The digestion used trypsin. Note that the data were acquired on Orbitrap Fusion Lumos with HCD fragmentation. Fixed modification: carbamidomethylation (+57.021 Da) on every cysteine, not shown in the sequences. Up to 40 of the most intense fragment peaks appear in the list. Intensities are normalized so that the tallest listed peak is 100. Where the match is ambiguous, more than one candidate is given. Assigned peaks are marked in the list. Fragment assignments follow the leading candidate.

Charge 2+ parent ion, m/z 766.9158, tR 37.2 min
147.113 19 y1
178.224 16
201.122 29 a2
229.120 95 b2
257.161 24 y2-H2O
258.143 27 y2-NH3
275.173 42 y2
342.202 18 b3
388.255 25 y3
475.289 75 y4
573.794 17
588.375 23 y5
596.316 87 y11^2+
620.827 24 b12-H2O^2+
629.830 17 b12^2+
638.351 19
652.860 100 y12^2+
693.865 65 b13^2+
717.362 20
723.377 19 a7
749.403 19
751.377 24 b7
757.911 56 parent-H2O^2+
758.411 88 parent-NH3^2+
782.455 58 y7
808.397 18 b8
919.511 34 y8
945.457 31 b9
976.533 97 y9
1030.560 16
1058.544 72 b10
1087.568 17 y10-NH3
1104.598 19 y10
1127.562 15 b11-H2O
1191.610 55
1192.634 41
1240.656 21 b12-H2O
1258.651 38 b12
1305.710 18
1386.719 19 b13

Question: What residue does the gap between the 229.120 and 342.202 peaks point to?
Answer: A difference of 113.082 is observed; it matches leucine or isoleucine (L/I), residue mass 113.084.

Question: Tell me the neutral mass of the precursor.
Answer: 1531.817 Da [(m/z − 1.00728) × 2].

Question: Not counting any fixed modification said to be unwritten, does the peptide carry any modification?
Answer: Nope.

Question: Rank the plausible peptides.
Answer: VEISQGHGHISLQK - very strong

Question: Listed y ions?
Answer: y1, y2, y3, y4, y5, y7, y8, y9, y10, y11 and y12.

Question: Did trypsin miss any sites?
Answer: Zero missed sites.

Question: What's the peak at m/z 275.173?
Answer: Assignment for m/z 275.173: y2, i.e. the last 2 residues (QK), charge 1+.

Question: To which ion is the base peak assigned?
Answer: Ion y12^2+ is the peak at m/z 652.860: the last 12 residues (ISQGHGHISLQK), charge 2+.